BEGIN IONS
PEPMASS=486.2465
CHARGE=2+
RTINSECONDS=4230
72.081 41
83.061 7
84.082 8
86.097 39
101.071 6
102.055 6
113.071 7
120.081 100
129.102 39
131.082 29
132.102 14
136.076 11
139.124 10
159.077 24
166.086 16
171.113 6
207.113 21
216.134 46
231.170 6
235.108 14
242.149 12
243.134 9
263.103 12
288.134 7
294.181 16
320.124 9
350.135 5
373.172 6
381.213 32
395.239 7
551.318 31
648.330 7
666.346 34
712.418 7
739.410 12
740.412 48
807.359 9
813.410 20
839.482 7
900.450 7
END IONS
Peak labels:
| m/z | ion |
|---|---|
| 166.086 | y1 +F |
| 294.181 | y2 +K |
| 381.213 | y3 +S |
| 551.318 | y5 +GI |
| 666.346 | y6 +D |
| 813.410 | y7 +F |
| 900.450 | y8 +S |
| 159.077 | b2 +AS |
| 648.330 | y6-H2O |
| 288.134 | b3-H2O |
| 131.082 | a2 |
| 171.113 | GI internal |
| 207.113 | SF-CO internal |
| 216.134 | SK internal |
| 235.108 | SF internal |
| 263.103 | FD internal |
| 320.124 | FDG internal |
| 350.135 | SFD internal |
| 373.172 | DGIS internal |
| 84.082 | immonium K-NH3 |
| 86.097 | immonium L/I |
| 120.081 | immonium F |
ID: ASFDGISKF
Confidence in the match: 0.99
Also possible: none in contention
PTMs: none; Molecular formula: C45H66N10O14; Calculated monoisotopic mass: 970.4760 Da; Intensity explained: 65%; Cleavages seen: 7 of 8; Protein match: Xaa-Pro dipeptidase (PEPD, P12955); Organism: Homo sapiens

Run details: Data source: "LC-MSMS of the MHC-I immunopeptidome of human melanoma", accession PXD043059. Sample species: Homo sapiens. Experimental condition: extract: MHC class I immunoprecipitated peptides. No enzymatic digestion preceded the measurement of these peptides. For these measurements the instrument was orbitrap.